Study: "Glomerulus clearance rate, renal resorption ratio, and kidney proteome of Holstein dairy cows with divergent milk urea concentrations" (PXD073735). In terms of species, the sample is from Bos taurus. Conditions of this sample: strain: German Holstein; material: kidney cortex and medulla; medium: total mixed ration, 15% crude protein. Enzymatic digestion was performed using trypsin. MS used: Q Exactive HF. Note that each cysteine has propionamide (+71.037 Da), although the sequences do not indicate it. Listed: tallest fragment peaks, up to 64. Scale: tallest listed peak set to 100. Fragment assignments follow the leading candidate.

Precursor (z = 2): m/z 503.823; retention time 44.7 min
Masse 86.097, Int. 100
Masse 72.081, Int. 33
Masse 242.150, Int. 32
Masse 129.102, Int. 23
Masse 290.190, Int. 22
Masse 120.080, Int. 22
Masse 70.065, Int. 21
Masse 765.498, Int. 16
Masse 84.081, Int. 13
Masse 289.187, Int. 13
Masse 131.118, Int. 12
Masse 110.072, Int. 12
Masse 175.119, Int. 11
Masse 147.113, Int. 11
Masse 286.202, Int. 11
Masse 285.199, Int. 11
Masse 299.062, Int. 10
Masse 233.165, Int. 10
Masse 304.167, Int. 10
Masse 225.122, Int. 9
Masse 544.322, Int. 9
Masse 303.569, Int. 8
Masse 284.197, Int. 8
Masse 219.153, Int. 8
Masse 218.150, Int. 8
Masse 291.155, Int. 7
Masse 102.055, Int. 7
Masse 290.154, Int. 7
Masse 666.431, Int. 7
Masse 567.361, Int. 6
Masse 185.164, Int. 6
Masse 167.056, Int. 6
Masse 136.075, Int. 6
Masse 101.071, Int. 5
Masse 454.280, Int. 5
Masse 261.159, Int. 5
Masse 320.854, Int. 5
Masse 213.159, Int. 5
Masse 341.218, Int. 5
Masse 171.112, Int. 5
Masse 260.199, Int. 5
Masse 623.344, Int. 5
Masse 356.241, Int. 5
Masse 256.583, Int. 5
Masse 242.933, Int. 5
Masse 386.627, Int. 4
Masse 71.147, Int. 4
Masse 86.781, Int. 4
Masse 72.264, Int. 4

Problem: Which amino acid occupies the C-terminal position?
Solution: Lysine, K.

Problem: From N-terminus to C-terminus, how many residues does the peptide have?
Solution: A total of 9 residues.

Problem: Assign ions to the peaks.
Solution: 147.113 [y1 +K] | 260.199 [y2 +L] | 454.280 [y4 +GH] | 567.361 [y5 +L] | 666.431 [y6 +V] | 765.498 [y7 +V] | 242.150 [b2 +LQ] | 341.218 [b3 +V] | 129.102 [y1-H2O] | 225.122 [b2-NH3] | 171.112 [int(LG)] | 185.164 [int(VL-CO)] | 213.159 [int(VL)] | 72.081 [immonium V] | 84.081 [immonium K-NH3] | 86.097 [immonium L/I] | 101.071 [immonium Q] | 110.072 [immonium H]

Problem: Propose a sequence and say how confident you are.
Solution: {"LQVVLGHLK": "very high"}

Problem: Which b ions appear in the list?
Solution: b2 and b3.